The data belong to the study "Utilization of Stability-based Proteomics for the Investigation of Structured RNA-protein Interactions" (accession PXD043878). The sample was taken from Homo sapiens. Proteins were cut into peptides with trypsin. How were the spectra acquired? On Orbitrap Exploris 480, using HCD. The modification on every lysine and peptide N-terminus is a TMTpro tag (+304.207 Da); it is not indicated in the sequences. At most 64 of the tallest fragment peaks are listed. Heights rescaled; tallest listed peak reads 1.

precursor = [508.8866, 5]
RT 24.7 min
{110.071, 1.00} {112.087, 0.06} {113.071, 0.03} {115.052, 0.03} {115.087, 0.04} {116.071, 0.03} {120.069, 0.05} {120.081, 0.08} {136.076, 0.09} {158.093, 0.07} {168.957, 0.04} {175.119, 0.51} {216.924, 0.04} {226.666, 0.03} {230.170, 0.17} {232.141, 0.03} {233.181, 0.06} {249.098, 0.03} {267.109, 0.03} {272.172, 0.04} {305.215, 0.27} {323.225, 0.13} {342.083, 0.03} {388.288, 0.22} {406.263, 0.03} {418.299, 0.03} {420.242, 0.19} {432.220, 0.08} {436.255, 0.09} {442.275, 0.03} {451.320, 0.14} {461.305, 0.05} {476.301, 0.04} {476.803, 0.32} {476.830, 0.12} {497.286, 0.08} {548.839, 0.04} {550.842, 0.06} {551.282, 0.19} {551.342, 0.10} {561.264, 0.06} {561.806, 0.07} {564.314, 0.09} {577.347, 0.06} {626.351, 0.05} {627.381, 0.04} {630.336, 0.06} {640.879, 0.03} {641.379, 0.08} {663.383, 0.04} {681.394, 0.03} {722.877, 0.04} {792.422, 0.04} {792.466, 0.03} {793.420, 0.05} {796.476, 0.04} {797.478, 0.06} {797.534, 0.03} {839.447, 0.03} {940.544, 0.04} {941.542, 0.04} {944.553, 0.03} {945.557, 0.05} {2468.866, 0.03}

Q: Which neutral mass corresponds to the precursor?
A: Subtract 1.00728 from the m/z and multiply the result by 5: 2539.397 Da.

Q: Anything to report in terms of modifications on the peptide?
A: Yep: deamidation on N1.

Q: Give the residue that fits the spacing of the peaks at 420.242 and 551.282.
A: A gap of 131.040 fits methionine (M), residue mass 131.040.

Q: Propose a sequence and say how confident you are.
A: N[Deamidated]MLKGQHEKEAADR
P(correct): 99%

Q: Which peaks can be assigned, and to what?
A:
immonium H: 110.071
immonium R-NH3: 112.087
y1-NH3: 158.093
y1: 175.119
int. HE-H2O: 249.098
int. HE: 267.109
whole tag: 305.215
b1: 420.242
y4: 432.220
y6 2+: 497.286
b4 2+: 548.839
b2: 551.282
y5: 561.264
y7 2+: 561.806
b5 2+: 577.347
y11 3+: 626.351
y8 2+: 630.336
b6 2+: 641.379
y10 2+: 722.877

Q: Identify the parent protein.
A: PC4 and SFRS1-interacting protein (PSIP1, O75475), residues 301 to 314.